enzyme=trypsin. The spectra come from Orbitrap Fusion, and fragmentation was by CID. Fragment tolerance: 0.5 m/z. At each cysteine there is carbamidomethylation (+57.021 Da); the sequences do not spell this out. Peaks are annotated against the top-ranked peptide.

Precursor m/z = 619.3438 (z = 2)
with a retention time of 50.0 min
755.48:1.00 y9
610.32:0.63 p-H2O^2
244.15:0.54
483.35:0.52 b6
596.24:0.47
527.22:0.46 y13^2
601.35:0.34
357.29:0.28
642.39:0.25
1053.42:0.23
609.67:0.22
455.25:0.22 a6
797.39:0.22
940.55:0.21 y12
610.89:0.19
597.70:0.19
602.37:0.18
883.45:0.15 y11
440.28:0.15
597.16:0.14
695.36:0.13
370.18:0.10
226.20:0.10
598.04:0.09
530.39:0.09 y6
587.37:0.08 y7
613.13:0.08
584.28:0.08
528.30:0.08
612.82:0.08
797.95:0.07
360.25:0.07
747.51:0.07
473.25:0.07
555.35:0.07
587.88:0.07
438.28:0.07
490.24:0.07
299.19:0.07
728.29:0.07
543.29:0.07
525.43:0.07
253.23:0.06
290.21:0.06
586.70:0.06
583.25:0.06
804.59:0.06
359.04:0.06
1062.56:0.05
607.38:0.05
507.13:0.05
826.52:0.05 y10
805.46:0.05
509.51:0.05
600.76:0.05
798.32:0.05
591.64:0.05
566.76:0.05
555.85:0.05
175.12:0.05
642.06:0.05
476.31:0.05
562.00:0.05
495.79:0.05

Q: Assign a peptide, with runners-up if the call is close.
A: LALGGAPAGPAGTGK
Assignment confidence: near certain
Alternatives: none in contention

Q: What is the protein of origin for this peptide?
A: Dynein heavy chain (AB1Y20_010554, A0AB34ISL0), residues 1851 to 1865.